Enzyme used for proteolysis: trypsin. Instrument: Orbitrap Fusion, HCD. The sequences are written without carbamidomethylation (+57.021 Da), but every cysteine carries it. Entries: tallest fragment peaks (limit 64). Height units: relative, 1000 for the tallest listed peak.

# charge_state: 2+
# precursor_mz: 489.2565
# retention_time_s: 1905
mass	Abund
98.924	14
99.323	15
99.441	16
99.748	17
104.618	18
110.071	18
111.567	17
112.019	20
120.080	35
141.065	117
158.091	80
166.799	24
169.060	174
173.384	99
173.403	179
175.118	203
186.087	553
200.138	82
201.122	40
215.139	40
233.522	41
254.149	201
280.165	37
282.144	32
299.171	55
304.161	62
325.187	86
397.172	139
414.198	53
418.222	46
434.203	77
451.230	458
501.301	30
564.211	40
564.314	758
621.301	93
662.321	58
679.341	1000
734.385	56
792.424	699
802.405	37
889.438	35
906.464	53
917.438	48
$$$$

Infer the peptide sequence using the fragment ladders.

The precursor's neutral mass is 976.498 Da, given m/z 489.2565 and charge 2+.

y fragments, read from the C-terminus, starting with one water and one proton (19.018):
y1 175.118: +156.100 = R
y2 304.161: +129.043 = E
y3 451.230: +147.069 = F
y4 564.314: +113.084 = L/I
y5 679.341: +115.027 = D
y6 792.424: +113.083 = L/I
y7 906.464: +114.040 = N
Taking the last y ion from MH+ leaves 71.04 = A

b series (read from the N-terminus; start 1.007, a proton):
b2 186.087: +185.080 = perhaps A + N, or G + Q (order unknown)
b3 299.171: +113.084 = L/I
b4 414.198: +115.027 = D

For the matched peptide, ANLDIFER, the calculated mass is 976.498 Da. Telling L from I takes more than these masses.

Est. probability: 0.99
Assignments: 120.080 (immonium F), 158.091 (a_2), 169.060 (b_2-NH3), 175.118 (y_1), 186.087 (b_2), 282.144 (b_3-NH3), 299.171 (b_3), 304.161 (y_2), 397.172 (b_4-NH3), 414.198 (b_4), 434.203 (y_3-NH3), 451.230 (y_3), 564.314 (y_4), 679.341 (y_5), 792.424 (y_6), 889.438 (y_7-NH3), 906.464 (y_7)